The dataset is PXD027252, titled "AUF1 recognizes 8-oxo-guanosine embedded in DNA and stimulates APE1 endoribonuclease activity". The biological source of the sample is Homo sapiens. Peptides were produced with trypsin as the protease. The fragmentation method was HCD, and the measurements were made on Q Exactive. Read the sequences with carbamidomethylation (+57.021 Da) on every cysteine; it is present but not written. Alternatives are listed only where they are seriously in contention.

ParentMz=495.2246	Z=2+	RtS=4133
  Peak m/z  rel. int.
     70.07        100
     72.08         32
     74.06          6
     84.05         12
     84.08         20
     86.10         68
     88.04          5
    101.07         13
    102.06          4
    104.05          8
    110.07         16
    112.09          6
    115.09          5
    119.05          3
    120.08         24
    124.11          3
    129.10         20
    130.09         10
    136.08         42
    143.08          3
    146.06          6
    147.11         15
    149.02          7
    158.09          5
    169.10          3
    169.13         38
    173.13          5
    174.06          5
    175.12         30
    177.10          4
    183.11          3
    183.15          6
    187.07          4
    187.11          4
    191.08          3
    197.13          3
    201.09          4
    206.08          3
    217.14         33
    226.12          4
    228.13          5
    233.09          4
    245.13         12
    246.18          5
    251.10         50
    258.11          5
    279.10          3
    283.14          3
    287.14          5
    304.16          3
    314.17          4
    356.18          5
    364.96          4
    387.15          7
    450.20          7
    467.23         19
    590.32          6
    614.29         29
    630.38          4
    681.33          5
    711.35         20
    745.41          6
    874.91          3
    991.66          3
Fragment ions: Imm-P = 70.07, a2 = 251.10, Imm-Y = 136.08, PF-28 internal = 217.14, y1 = 175.12, y4 = 614.29, Imm-F = 120.08, y5 = 711.35, y3 = 467.23, PF internal = 245.13, Imm-E-18 = 84.05, y3-17 = 450.20, Imm-R-17 = 112.09, y5^2 = 356.18, a1 = 88.04, y2-17 = 287.14, y1-17 = 158.09, Imm-E = 102.06, y2 = 304.16, b2 = 279.10
Peptide matches: {"DYPFYER": "99%"}
Monoisotopic mass: 988.4290 Da
Error: +5.7 ppm
Matched intensity: 51%
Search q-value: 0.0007
Source protein: RNA-binding protein 15 (RBM15, Q96T37)
Protein positions: 332-338